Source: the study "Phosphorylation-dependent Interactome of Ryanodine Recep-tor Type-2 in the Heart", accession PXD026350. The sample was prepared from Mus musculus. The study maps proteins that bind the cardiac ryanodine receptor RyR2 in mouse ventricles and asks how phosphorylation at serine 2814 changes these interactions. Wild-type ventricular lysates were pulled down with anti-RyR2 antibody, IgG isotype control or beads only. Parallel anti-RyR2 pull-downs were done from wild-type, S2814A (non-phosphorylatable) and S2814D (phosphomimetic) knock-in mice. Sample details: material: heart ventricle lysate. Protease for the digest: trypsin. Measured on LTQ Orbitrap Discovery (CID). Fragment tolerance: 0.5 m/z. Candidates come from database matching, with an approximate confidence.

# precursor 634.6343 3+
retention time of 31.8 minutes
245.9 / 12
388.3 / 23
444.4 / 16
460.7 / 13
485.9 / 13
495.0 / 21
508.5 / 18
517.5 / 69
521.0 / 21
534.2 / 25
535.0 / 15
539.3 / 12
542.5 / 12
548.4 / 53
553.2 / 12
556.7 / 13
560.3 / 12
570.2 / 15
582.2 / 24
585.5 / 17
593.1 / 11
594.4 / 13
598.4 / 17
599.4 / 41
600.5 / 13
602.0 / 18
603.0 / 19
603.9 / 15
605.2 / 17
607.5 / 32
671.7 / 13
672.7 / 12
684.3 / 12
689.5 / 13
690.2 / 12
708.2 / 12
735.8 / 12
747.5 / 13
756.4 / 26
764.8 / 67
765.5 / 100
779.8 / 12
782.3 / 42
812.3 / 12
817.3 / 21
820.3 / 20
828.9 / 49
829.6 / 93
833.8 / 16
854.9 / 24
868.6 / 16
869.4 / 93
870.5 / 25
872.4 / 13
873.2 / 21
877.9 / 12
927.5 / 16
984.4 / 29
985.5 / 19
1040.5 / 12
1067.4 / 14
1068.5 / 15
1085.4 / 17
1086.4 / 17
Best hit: [Carbamidomethyl]-TSKWEKTDSFSC[Carbamidomethyl]NVR
Certainty: 0.85
Alternative assignments: another sequence or form, 0.15
Mods: carbamidomethylation on the N-terminus and carbamidomethylation on C12; Theoretical neutral mass: 1900.8738 Da; Intensity explained: 42%; Backbone bonds with an ion: 11 of 14; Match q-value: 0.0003
Annotated peaks: b2 = 245.9, y3 = 388.3, b8^2+ = 517.5, y4 = 548.4, y13^3+ = 553.2, b4 = 560.3, y14^3+ = 582.2, y10^2+ = 607.5, y11^2+ = 671.7, b5 = 689.5, y12^2+ = 764.8, y6 = 782.3, b6 = 817.3, y13^2+ = 828.9, y7 = 869.4, y7 iso1 = 870.5, y14^2+ = 872.4, y8 = 984.4, y8 iso1 = 985.5, y9 = 1085.4